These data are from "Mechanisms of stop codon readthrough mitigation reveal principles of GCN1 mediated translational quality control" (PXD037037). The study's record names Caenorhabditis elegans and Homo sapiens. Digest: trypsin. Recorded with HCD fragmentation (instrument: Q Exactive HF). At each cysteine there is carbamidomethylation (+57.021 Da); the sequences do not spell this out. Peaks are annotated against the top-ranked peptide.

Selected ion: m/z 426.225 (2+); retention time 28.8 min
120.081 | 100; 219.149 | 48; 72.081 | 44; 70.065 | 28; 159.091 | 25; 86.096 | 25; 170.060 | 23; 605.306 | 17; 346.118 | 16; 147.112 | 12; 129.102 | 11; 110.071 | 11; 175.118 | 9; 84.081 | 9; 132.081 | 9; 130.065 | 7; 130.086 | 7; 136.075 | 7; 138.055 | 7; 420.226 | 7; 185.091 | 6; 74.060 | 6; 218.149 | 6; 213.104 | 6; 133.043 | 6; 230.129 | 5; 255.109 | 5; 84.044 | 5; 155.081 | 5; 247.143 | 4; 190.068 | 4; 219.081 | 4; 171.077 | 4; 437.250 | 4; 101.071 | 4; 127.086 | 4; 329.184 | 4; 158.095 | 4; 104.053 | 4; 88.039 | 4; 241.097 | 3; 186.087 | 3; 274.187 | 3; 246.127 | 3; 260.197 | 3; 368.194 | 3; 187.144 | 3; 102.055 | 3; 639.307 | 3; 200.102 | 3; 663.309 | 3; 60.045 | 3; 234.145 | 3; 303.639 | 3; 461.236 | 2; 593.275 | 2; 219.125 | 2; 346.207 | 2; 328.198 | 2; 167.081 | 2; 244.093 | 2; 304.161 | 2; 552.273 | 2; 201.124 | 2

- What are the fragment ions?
  147.112,y1
260.197,y2
420.226,y3
605.306,y5
247.143,b2
304.161,b3
129.102,y1-H2O
130.086,y1-NH3
219.149,a2
186.087,int(GQ)
346.118,int(GQC)
72.081,imm. V
84.044,imm. Q-NH3
84.081,imm. K-NH3
86.096,imm. L/I
101.071,imm. Q
120.081,imm. F
133.043,imm. C(cam)

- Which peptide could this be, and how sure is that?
  FVGQCIK
Reliability: 95%
Competing matches: none close

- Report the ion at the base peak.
  Peak at m/z 120.081, assigned imm. F: the immonium ion of phenylalanine.

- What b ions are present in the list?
  b2 and b3.

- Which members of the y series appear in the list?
  y1, y2, y3 and y5.